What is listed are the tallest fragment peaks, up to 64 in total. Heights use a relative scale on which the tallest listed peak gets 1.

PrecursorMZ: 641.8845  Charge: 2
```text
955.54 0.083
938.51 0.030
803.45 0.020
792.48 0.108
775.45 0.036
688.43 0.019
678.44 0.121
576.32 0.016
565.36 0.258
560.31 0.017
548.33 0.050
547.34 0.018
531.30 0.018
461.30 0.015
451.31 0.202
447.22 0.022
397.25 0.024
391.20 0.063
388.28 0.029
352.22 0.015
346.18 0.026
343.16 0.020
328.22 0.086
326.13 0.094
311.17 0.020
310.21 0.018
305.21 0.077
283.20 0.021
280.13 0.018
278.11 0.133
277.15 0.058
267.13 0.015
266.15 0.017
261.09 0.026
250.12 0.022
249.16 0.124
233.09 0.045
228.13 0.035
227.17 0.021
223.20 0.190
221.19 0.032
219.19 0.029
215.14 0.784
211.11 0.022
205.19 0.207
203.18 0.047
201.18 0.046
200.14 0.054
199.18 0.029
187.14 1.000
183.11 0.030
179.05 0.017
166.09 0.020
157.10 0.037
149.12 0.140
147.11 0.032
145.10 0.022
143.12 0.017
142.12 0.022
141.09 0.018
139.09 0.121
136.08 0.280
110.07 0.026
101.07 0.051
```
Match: TLIYNLNK(itraq8), 0.99
PTMs: an iTRAQ 8-plex tag on K8; Elemental formula: C52[13C]7H99N14[15N]O16; Calculated monoisotopic mass: 1281.7599 Da; Bond coverage: 6 of 7; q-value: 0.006; Precursor neutral mass: 1281.754 Da
Peaks accounted for:
y1	451.31
y2	565.36
y3	678.44
y4	792.48
y5	955.54
b2	215.14
b3	328.22
y2-NH3	548.33
y4-NH3	775.45
y5-NH3	938.51
b3-H2O	310.21
a2	187.14
int LI-CO	199.18
int NL-CO	200.14
int LI	227.17
int NL	228.13
int IY-CO	249.16
int YN-CO	250.12
int IY	277.15
int YN	278.11
int IYN	391.20
imm Y	136.08
whole tag	305.21

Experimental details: The sample analysed here came from Capra hircus. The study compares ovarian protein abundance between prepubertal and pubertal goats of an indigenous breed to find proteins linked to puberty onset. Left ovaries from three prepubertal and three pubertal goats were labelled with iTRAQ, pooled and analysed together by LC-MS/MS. Sample details: strain: Anhui white goat; material: ovary; itraq mix: prepubertal and pubertal ovaries. Digestion protease: trypsin. MS/MS acquired on Q Exactive HF.